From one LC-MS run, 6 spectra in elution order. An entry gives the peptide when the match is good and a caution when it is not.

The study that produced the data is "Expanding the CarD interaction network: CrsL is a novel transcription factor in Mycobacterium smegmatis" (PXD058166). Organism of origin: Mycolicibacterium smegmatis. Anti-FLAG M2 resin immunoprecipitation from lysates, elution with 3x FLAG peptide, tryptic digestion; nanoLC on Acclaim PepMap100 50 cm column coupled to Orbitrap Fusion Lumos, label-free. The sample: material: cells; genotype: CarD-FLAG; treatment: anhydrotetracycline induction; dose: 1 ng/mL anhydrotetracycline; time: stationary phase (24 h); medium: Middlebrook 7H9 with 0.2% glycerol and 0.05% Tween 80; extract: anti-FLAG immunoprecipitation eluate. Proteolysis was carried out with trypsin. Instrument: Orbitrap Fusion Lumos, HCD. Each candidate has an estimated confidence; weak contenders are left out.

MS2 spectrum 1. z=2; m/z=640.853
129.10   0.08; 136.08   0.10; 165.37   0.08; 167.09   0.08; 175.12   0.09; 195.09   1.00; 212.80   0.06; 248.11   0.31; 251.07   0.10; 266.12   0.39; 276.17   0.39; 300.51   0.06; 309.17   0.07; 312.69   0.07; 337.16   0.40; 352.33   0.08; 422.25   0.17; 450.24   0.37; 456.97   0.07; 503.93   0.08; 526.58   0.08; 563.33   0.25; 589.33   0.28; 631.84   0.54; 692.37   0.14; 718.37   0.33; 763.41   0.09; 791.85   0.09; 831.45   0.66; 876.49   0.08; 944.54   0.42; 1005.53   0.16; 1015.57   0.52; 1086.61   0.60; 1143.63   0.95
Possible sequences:
- HGAALIEAIETR 0.99
Formula: C55H93N17O18
Calculated monoisotopic mass: 1279.6884 Da
Protein's organism: Mycolicibacterium smegmatis
Observed mass: 1279.691 Da
Stretches of unproven order: A8-I9
Peak annotations: [(167.09, "a2"), (175.12, "y1"), (195.09, "b2"), (248.11, "b3-H2O"), (266.12, "b3"), (276.17, "y2"), (309.17, "a4"), (337.16, "b4"), (422.25, "a5"), (450.24, "b5"), (563.33, "b6"), (589.33, "y5"), (631.84, "prec-H2O(2+)"), (692.37, "b7"), (718.37, "y6"), (831.45, "y7"), (876.49, "b9"), (944.54, "y8"), (1005.53, "b10"), (1015.57, "y9"), (1086.61, "y10"), (1143.63, "y11")]

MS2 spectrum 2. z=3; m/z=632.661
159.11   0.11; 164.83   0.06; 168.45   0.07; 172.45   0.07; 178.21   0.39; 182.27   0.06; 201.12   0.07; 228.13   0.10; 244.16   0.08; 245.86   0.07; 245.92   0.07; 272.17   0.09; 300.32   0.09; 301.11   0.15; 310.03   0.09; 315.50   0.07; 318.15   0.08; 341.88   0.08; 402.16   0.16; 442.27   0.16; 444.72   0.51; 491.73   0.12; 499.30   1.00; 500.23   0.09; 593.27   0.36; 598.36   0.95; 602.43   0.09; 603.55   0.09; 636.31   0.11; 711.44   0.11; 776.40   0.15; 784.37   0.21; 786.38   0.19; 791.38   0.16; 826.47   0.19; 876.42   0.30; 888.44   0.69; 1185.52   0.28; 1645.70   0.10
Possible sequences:
- TFH[Carbamidomethyl]QGGVTGGADIVGGLPR 0.20
- [Carbamidomethyl]-TFHQGGVTGGADIVGGLPR 0.10
The fragments leave the site open.
Observed mass: 1894.961 Da
Peak annotations, assuming the first: [(201.12, "internal-VT"), (228.13, "internal-GGL"), (272.17, "y2"), (301.11, "internal-GGAD"), (442.27, "y4"), (499.30, "y5"), (500.23, "b10(2+)"), (593.27, "b12(2+)"), (598.36, "y6"), (711.44, "y7"), (784.37, "b7"), (826.47, "y8"), (1185.52, "b12")]

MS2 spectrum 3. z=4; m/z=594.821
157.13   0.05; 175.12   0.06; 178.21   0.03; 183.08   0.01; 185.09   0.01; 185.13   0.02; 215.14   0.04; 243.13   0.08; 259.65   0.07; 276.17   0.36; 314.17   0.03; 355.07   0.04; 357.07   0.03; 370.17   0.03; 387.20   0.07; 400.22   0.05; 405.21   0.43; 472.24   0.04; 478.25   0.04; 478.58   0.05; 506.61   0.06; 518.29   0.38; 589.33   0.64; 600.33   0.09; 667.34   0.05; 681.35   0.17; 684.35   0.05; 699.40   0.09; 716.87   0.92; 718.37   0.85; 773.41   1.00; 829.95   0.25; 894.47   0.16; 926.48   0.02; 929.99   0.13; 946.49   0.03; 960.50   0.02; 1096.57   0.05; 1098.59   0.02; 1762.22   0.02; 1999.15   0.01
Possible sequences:
- KVGDTVVYPHHGAALIEAIETR 0.99
Formula: C106H170N30O32
Calculated monoisotopic mass: 2375.2597 Da
Protein's organism: Mycolicibacterium smegmatis
Observed mass: 2375.255 Da
Stretches of unproven order: K1-D4, T5-V6, Y8-H10, H11-A13
Peak annotations: [(157.13, "internal-AL-CO"), (175.12, "y1"), (185.13, "internal-AL"), (215.14, "internal-IE-CO"), (243.13, "internal-IE"), (259.65, "y4(2+)"), (276.17, "y2"), (314.17, "internal-IEA"), (387.20, "y3-H2O"), (400.22, "b4"), (405.21, "y3"), (478.25, "b14(3+)"), (478.58, "b14(3+)+i"), (518.29, "y4"), (589.33, "y5"), (600.33, "b6"), (681.35, "b13(2+)"), (699.40, "b7"), (716.87, "b14(2+)"), (718.37, "y6"), (773.41, "b15(2+)"), (829.95, "b16(2+)"), (894.47, "b17(2+)"), (929.99, "b18(2+)"), (1096.57, "b10")]

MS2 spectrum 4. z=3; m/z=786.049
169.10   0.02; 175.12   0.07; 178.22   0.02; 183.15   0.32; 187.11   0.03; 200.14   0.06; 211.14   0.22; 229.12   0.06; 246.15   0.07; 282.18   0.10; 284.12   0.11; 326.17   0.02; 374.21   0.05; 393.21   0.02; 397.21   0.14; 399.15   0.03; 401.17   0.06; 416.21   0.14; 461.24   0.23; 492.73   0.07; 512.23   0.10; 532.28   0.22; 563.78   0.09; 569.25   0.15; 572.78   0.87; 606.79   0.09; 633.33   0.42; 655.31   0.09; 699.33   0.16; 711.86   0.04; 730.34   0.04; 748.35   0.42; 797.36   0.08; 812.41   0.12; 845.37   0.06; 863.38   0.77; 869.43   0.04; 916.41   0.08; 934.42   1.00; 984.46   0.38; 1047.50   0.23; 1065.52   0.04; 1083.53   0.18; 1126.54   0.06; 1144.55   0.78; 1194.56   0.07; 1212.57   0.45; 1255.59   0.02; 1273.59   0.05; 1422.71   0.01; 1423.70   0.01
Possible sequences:
- AKTDPADLGDVEPLADDTASQAR 0.99
Formula: C97H158N28O40
Calculated monoisotopic mass: 2355.1190 Da
Protein's organism: Mycolicibacterium smegmatis
Observed mass: 2355.125 Da
Stretches of unproven order: A1-K2, T3-D4, P5-D7
Peak annotations: [(169.10, "internal-PA"), (175.12, "y1"), (183.15, "internal-PL-CO"), (200.14, "b2"), (211.14, "internal-PL"), (229.12, "internal-DL"), (246.15, "y2"), (282.18, "internal-PLA"), (284.12, "internal-DPA"), (326.17, "internal-VEP"), (374.21, "y3"), (397.21, "internal-PADL"), (399.15, "internal-DPAD"), (401.17, "internal-DLGD"), (416.21, "b4"), (461.24, "y4"), (492.73, "b10(2+)"), (512.23, "internal-PLADD"), (532.28, "y5"), (563.78, "y11-H2O(2+)"), (569.25, "internal-PADLGD"), (572.78, "y11(2+)"), (606.79, "b12(2+)"), (633.33, "y6"), (655.31, "b13(2+)"), (699.33, "b7"), (711.86, "b14(2+)"), (730.34, "y7-H2O"), (748.35, "y7"), (812.41, "b8"), (845.37, "y8-H2O"), (863.38, "y8"), (869.43, "b9"), (916.41, "y9-H2O"), (934.42, "y9"), (984.46, "b10"), (1047.50, "y10"), (1065.52, "b11-H2O"), (1083.53, "b11"), (1126.54, "y11-H2O"), (1144.55, "y11"), (1194.56, "b12-H2O"), (1212.57, "b12"), (1255.59, "y12-H2O"), (1273.59, "y12"), (1422.71, "b14")]

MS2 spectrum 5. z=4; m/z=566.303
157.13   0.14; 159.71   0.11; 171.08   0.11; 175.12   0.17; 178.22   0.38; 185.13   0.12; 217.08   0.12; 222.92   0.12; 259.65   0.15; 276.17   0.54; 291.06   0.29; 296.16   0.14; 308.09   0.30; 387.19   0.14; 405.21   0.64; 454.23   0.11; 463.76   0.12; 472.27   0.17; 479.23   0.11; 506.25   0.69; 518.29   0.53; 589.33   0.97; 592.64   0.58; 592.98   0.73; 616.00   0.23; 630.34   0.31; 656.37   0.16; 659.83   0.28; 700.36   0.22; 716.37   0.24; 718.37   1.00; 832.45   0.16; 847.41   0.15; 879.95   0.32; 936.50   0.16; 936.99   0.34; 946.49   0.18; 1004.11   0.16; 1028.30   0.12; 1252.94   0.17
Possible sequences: unidentified
Observed mass: 2261.183 Da

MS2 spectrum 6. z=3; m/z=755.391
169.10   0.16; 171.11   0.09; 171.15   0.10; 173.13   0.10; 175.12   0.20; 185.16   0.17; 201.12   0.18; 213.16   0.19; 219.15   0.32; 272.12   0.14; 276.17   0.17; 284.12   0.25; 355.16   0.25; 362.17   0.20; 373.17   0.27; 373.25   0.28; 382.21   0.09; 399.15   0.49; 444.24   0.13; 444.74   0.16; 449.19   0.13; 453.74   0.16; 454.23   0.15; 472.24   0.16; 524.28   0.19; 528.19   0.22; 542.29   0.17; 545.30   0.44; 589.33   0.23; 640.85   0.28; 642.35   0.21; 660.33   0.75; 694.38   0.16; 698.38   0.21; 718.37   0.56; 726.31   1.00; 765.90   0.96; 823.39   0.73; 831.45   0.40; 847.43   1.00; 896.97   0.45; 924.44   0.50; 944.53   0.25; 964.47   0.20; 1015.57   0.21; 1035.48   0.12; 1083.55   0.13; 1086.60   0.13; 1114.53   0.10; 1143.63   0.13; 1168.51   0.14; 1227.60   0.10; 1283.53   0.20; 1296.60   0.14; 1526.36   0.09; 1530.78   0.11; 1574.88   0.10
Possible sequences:
- VGDTVVYPH[Oxidation]HGAALIEAIETR 0.35
- VGDTVVYP[Oxidation]HHGAALIEAIETR 0.35
The fragments leave the site open.
Observed mass: 2263.151 Da
Peak annotations, assuming the first: [(173.13, "internal-TV-CO"), (175.12, "y1"), (201.12, "internal-TV"), (272.12, "b3"), (276.17, "y2"), (355.16, "b4-H2O"), (373.17, "b4"), (444.24, "a5"), (454.23, "b5-H2O"), (472.24, "b5"), (589.33, "y5"), (640.85, "y12(2+)"), (718.37, "y6"), (765.90, "y14(2+)"), (831.45, "y7"), (847.43, "y15(2+)"), (896.97, "y16(2+)"), (944.53, "y8"), (1015.57, "y9"), (1086.60, "y10"), (1143.63, "y11"), (1530.78, "y14")]